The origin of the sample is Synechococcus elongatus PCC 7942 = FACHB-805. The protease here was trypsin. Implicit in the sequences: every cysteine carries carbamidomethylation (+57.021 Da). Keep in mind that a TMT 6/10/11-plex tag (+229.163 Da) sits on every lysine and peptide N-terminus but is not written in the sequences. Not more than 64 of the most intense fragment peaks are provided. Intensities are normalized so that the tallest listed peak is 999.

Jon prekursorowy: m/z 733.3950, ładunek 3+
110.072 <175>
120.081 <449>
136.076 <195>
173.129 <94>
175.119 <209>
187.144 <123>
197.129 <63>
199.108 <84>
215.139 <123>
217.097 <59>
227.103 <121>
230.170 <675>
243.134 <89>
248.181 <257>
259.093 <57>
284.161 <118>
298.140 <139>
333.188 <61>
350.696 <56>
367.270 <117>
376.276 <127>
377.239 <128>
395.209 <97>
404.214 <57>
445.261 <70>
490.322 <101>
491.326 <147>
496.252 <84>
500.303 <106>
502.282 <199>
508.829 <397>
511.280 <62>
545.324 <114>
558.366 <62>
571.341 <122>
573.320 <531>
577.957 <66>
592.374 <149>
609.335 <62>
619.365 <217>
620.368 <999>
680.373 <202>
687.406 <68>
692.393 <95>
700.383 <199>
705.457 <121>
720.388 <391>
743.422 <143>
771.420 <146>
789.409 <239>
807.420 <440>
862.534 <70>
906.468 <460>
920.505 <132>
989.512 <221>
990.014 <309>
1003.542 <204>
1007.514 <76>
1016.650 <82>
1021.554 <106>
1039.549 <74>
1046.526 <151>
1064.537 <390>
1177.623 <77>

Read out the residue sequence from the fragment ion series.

The precursor ion (m/z 733.3950, charge 3+) has a neutral mass of 2197.163 Da.

From a start of water plus a proton (19.018), the y ions read from the C-terminal end:
y1 175.119: +156.101 = R
y3 333.188: +158.069 = a gap consistent with A + S, or G + T
y4 496.252: +163.064 = Y
y5 609.335: +113.083 = L/I
y6 680.373: +71.038 = A
y8 906.468: +226.095 = a gap consistent with E + P
y9 1007.514: +101.046 = T
y10 1064.537: +57.023 = G
y11 1177.623: +113.086 = L/I
MH+ - last y ion: 1020.55 = a gap, left open

Reading from the N-terminal end, the b series starts at a proton (1.007):
b2 445.261: +444.254 = a gap consistent with N + T, or Q + S, after taking off the terminal +229.16
b3 502.282: +57.021 = G
b4 573.320: +71.038 = A
b5 720.388: +147.068 = F
b6 807.420: +87.032 = S
b7 920.505: +113.085 = L/I
b8 1021.554: +101.049 = T

That gives <gap 444.254>GAFSLTLGT<gap 226.095>ALY<gap 158.069>R; these steps do not settle the rest. Each L may be isoleucine.

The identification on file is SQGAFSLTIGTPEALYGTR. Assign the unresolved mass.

444.254 Da is [TMT6plex]-SQ, whose residues add up to 444.254.
226.095 Da is PE, whose residues add up to 226.095.
158.069 Da is GT, whose residues add up to 158.069.
Its calculated mass is 2197.158 Da, and the precursor gives 2197.163.

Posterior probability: 0.99
Matched peaks: [(120.081, "immonium F"), (136.076, "immonium Y"), (175.119, "y1"), (187.144, "internal LT-CO"), (197.129, "internal LT-H2O"), (199.108, "internal TP"), (215.139, "internal LT"), (227.103, "internal PE"), (230.170, "cleaved tag"), (298.140, "internal PEA"), (333.188, "y3"), (445.261, "b2"), (496.252, "y4"), (502.282, "b3"), (545.324, "a4"), (573.320, "b4"), (609.335, "y5"), (680.373, "y6"), (692.393, "a5"), (720.388, "b5"), (789.409, "b6-H2O"), (807.420, "b6"), (906.468, "y8"), (920.505, "b7"), (989.512, "y9-H2O"), (1003.542, "b8-H2O"), (1007.514, "y9"), (1021.554, "b8"), (1046.526, "y10-H2O"), (1064.537, "y10"), (1177.623, "y11")]